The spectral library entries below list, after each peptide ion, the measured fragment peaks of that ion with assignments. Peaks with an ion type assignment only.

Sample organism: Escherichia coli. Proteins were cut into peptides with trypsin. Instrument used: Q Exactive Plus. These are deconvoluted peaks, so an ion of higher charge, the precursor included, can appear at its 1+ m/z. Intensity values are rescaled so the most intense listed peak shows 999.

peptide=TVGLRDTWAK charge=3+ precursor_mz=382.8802
```text
129.102 (265) y1-H2O+
130.086 (89) y1-NH3+
147.113 (135) y1+
159.092 (25) immonium W
173.129 (605) a2+
200.140 (20) y2-H2O+
201.124 (49) b2+
218.150 (78) y2+
442.239 (43) internal-GLRD
445.247 (15) y7++
505.278 (33) y4+
946.511 (999) y8+
1045.578 (234) y9+
```
Conf.: near certain, 99%